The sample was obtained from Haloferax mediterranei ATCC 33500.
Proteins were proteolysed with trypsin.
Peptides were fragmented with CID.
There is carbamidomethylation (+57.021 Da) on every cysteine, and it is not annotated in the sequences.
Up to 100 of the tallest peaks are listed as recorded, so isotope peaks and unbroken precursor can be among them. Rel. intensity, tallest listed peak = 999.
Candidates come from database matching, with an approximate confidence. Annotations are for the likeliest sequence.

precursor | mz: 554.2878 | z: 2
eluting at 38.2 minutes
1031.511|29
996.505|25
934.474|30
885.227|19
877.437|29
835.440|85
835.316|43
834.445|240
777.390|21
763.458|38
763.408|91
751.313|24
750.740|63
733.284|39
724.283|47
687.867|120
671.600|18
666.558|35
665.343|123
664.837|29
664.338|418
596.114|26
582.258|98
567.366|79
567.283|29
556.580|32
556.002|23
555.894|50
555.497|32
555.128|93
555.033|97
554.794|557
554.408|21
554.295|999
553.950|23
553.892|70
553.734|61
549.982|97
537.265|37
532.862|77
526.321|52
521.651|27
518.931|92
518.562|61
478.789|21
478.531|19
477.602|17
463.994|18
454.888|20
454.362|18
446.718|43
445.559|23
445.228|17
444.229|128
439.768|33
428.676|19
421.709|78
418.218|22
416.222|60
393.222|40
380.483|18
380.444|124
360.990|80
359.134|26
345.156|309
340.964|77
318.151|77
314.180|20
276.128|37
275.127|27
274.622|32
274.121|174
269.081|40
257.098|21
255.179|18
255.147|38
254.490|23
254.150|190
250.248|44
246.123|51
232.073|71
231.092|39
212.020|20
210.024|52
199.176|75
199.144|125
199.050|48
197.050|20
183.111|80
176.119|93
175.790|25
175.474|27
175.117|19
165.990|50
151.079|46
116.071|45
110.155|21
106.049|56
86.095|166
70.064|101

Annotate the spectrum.
mz,ion
175.117,y1
567.283,y4
664.338,y5
763.408,y6
834.445,y7
274.121,b2
345.156,b3
444.229,b4
246.123,a2
70.064,immonium P
86.095,immonium L/I
275.127,b2+i
445.228,b4+i
665.343,y5+i

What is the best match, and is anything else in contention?
LCAVPTQYR
Reliability: almost certain, 99%
Other candidates: none

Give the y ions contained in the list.
y1, y4, y5, y6 and y7.

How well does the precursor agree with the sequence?
+6.1 ppm, based on a calculated m/z of 554.2844.

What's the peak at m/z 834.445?
The ion observed at m/z 834.445 is y7. It represents the last 7 residues (AVPTQYR), charge 1+.

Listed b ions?
b2, b3 and b4.